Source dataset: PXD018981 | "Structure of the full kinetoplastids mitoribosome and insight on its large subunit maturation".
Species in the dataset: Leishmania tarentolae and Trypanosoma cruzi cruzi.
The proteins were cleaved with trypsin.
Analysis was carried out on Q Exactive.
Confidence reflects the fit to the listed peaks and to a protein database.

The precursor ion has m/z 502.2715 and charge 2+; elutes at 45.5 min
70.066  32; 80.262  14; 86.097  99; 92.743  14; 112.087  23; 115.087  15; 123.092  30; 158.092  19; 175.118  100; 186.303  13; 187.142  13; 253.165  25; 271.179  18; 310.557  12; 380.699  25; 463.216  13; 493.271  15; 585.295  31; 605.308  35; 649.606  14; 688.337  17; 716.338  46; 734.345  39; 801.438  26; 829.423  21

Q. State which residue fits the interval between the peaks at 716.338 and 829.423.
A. The gap amounts to 113.085; the matching residue is leucine or isoleucine (L/I) at residue mass 113.084.

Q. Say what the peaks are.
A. 175.118 y1, 605.308 y5, 734.345 y6, 585.295 b5, 716.338 b6, 829.423 b7, 158.092 y1-NH3, 271.179 y2-NH3, 253.165 b2-NH3, 493.271 prec-H2O(2+), 86.097 imm(L/I), 112.087 imm(R-NH3)

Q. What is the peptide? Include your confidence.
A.
#1 LREGEMLR - 0.99

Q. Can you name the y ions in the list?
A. y1, y5 and y6.

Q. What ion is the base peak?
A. Ion y1 is the peak at m/z 175.118: the last residue (R), charge 1+.